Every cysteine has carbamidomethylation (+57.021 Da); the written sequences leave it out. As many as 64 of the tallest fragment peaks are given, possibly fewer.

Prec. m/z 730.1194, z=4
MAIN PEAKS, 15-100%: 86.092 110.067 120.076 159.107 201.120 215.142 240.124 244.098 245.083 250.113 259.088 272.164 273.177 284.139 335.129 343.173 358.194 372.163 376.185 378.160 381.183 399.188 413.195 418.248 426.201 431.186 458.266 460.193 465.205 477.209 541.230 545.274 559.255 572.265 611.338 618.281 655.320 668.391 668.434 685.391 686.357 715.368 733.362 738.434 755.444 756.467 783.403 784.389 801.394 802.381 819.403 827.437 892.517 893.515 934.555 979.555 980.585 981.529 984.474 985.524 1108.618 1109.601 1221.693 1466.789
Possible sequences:
* QDSIDLFLGNYSVDELESHSPLSVPR: probable
Chemical formula: C128H197N33O45
Calculated mass: 2916.4141 Da
Precursor mass error: +11.8 ppm
Bonds covered: 8 of 25
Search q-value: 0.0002
From protein: Phosphatidylinositol-3-phosphatase SAC1 (SACM1L, Q9NTJ5)
Neutral mass: 2916.448 Da
Ions assigned:
244.098,b2
426.201,b4-H2O
458.266,y4
541.230,b5-H2O
611.338,y11++
733.362,y13++
738.434,y7-NH3
755.444,y7
801.394,b7-H2O
802.381,b7-NH3
819.403,b7
892.517,y8
979.555,y9
984.474,y18-H2O++

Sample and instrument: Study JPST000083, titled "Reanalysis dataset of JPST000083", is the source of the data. The sample under study is from Homo sapiens. Deep proteome profiling of a human induced pluripotent stem cell line by single-shot LC-MS/MS on a two-meter monolithic silica C18 capillary column without prefractionation. there are no experimental groups. Experimental condition: strain: 414C2 induced pluripotent stem cell line; material: cells. The proteins were cleaved with trypsin. Measurements were performed with TripleTOF 5600 as the instrument.